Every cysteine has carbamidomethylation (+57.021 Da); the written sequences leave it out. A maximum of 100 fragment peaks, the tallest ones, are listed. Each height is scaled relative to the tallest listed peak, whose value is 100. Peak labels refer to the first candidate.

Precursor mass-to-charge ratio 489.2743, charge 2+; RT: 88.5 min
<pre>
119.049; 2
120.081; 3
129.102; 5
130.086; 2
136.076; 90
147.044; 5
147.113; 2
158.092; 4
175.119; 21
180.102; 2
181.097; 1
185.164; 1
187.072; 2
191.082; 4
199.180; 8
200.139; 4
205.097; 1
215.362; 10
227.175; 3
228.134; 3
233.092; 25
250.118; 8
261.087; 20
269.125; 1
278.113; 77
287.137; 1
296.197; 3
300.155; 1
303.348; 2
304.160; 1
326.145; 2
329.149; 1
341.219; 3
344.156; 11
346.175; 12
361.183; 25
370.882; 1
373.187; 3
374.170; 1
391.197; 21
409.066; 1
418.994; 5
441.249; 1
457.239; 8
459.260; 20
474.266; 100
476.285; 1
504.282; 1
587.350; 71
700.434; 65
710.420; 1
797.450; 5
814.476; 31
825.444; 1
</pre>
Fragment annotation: 175.119 = y1; 304.160 = y2; 361.183 = y3; 474.266 = y4; 587.350 = y5; 700.434 = y6; 814.476 = y7; 278.113 = b2; 391.197 = b3; 504.282 = b4; 158.092 = y1-NH3; 287.137 = y2-NH3; 344.156 = y3-NH3; 457.239 = y4-NH3; 797.450 = y7-NH3; 261.087 = b2-NH3; 373.187 = b3-H2O; 374.170 = b3-NH3; 250.118 = a2; 476.285 = a4; 187.072 = int. GE; 199.180 = int. LI-CO; 200.139 = int. NL-CO; 227.175 = int. LI; 228.134 = int. NL; 300.155 = int. IGE; 341.219 = int. NLI; 136.076 = imm Y
Interpretation: YNLIIGER
Conf.: high
Calculated monoisotopic mass: 976.5342 Da; Share of listed intensity explained: 84%; Bond coverage: 7 of 7; Protein match: Cell shape-determining protein MreB (mreB, B9L774); Residues: 203-210; Neutral mass: 976.534 Da; Order not fixed by the main ion series: none

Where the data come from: The biological material was derived from Nautilia sp. PV-1. Recorded for this sample: strain: PV-1; material: cells; genome: NZ_CP026530. Peptides were generated by digestion with trypsin. The peptides were measured on Q Exactive HF.